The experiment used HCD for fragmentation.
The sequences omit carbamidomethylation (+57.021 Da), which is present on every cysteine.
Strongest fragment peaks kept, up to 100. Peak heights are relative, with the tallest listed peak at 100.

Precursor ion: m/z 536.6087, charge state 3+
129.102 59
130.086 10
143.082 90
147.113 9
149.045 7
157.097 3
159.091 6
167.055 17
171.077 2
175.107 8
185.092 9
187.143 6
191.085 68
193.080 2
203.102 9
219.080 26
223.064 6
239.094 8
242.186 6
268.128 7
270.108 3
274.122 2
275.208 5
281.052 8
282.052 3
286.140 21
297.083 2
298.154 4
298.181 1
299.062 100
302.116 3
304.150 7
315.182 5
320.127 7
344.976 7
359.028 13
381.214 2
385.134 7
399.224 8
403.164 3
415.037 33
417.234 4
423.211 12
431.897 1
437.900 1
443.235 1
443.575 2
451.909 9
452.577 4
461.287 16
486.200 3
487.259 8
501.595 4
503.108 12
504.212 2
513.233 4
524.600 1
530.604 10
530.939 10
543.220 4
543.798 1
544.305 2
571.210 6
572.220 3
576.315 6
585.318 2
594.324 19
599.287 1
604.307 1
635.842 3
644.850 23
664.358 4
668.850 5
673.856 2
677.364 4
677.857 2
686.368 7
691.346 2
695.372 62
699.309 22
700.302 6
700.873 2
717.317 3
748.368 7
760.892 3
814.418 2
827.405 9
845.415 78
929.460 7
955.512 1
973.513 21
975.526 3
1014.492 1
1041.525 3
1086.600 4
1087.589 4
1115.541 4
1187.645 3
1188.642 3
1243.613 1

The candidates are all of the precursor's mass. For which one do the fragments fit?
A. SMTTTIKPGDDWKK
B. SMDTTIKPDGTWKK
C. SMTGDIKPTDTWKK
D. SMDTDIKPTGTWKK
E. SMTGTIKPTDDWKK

The answer is SMTTTIKPGDDWKK, option A. Counting the matched b and y ions gives 19 for A, 6 for B, 9 for C, 6 for D and 10 for E.

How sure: 0.99
Peaks accounted for: 147.113 [y1]; 275.208 [y2]; 461.287 [y3]; 576.315 [y4]; 691.346 [y5]; 748.368 [y6]; 845.415 [y7]; 423.211 [y7^2]; 973.513 [y8]; 487.259 [y8^2]; 1086.600 [y9]; 543.798 [y9^2]; 1187.645 [y10]; 594.324 [y10^2]; 644.850 [y11^2]; 695.372 [y12^2]; 760.892 [y13^2]; 219.080 [b2]; 320.127 [b3]; 129.102 [y1-H2O]; 130.086 [y1-NH3]; 827.405 [y7-H2O]; 585.318 [y10-H2O^2]; 635.842 [y11-H2O^2]; 686.368 [y12-H2O^2]; 302.116 [b3-H2O]; 403.164 [b4-H2O]; 504.212 [b5-H2O]; 1014.492 [b10-H2O]; 191.085 [a2]; 530.604 [p-H2O^3]; 175.107 [int(TT-CO)]; 185.092 [int(TT-H2O)]; 203.102 [int(TT)]; 242.186 [int(IK)]; 270.108 [int(PGD)]; 286.140 [int(TTT-H2O)]; 304.150 [int(TTT)]; 315.182 [int(WK)]; 385.134 [int(PGDD)]; 417.234 [int(TTTI)]; 699.309 [int(PGDDWK)]; 159.091 [immonium W]; 530.939 [p-H2O^3 iso1]; 544.305 [y9^2 iso1]; 1188.642 [y10 iso1]